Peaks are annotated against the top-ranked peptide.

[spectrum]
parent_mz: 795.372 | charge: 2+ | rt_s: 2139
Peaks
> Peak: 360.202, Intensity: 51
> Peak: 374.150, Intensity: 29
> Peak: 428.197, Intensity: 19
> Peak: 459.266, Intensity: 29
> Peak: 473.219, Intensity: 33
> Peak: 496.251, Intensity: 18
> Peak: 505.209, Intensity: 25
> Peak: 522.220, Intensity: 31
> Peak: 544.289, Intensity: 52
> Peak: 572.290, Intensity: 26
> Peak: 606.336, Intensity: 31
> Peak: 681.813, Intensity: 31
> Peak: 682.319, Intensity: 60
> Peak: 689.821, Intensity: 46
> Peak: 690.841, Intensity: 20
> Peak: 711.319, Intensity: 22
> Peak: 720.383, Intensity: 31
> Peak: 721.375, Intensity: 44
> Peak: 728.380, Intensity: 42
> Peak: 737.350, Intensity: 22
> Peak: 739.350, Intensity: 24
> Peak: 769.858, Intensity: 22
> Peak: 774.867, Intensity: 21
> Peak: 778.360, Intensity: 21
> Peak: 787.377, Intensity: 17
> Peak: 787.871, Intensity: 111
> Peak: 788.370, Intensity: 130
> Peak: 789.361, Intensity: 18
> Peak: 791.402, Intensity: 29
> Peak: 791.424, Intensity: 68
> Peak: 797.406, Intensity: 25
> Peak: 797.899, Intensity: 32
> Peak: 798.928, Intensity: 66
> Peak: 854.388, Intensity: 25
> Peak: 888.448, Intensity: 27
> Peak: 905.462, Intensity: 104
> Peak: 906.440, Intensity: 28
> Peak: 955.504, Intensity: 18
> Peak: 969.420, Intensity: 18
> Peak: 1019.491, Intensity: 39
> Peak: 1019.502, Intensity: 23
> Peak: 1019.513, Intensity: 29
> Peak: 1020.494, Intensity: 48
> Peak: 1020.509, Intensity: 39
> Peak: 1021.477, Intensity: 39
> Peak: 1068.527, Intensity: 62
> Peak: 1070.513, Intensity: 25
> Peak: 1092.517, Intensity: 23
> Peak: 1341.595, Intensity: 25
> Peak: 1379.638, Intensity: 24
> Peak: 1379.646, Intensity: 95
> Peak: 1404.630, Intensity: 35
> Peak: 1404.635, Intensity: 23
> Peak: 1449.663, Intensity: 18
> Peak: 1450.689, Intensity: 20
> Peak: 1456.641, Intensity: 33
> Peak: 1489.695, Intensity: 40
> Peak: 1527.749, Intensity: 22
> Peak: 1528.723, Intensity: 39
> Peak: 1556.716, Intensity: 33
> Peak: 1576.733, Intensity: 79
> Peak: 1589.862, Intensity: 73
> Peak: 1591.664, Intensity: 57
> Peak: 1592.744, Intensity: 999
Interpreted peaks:
y3 +NAR	360.202
y4 +V	459.266
y5 +F	606.336
y6 +N	720.383
y7 +A	791.424
y8 +N	905.462
y9 +Y	1068.527
b5	522.220
y8-NH3	888.448
Likeliest peptide: SVGDYYNANFVNAR - 90%
Mods: none
Share of listed intensity explained: 13%
Bonds covered: 7 of 13
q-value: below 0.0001
Observed mass: 1588.729 Da

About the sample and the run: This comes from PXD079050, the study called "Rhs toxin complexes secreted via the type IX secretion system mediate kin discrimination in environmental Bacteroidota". Sample from Chryseobacterium nematophagum. Conditions of this sample: material: culture supernatant (secreted proteins); genotype: wild type; time: overnight culture; extract: TCA precipitation. Enzyme used for proteolysis: trypsin. Instrument = timsTOF HT.